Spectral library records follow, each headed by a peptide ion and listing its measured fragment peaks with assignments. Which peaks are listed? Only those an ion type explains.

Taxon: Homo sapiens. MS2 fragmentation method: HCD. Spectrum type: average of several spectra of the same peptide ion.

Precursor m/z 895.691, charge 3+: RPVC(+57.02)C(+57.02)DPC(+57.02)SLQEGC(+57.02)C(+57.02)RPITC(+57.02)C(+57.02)
* [101.071,7] <immonium Q>
* [133.043,43] <immonium C(cam)>
* [173.128,5] <int. SL-CO>
* [179.048,38] <y1>
* [201.123,8] <int. SL>
* [254.161,9] <b2>
* [258.090,5] <int. PC(+57.02)>
* [258.107,5] <int. QE>
* [262.085,25] <int. TC(+57.02)>
* [321.068,16] <y2-H2O>
* [339.079,37] <y2>
* [353.230,9] <b3>
* [394.663,8] <b6²⁺>
* [440.127,21] <y3>
* [443.190,10] <b7²⁺>
* [566.720,12] <b9²⁺>
* [614.258,7] <b10-H2O²⁺>
* [623.262,6] <b10²⁺>
* [650.262,13] <y5>
* [788.318,100] <b6>
* [806.365,11] <y6>
* [966.396,16] <y7>
* [1018.406,18] <b16²⁺>
* [1045.402,16] <b8>
* [1114.423,21] <b9-H2O>
* [1123.472,17] <b18²⁺>
* [1126.427,16] <y8>
* [1132.434,25] <b9>
* [1164.991,8] <b19-H2O²⁺>
* [1173.998,10] <b19²⁺>
* [1174.495,16] <b19²⁺ 13C>
* [1183.447,62] <y9>
* [1217.523,12] <a10>
* [1218.510,7] <a10 13C>
* [1245.515,24] <b10>
* [1312.489,46] <y10>
* [1373.573,5] <b11>
* [1423.526,10] <y11-NH3>
* [1440.547,19] <y11>
Match confidence: 0.99

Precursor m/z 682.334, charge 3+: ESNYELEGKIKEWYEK
* [129.102,100] <y1-H2O>
* [130.086,7] <y1-NH3>
* [136.075,13] <immonium Y>
* [147.112,14] <y1>
* [242.185,13] <int. KI>
* [258.145,18] <y2-H2O>
* [276.156,10] <y2>
* [316.129,5] <int. EW>
* [371.228,4] <int. IKE>
* [433.209,2] <y6-NH3²⁺>
* [439.220,21] <y3>
* [441.721,14] <y6²⁺>
* [479.193,5] <int. EWY>
* [498.262,40] <y7²⁺>
* [625.297,26] <y4>
* [754.341,44] <y5>
* [882.435,15] <y6>
* [995.517,44] <y7>
Match confidence: 0.99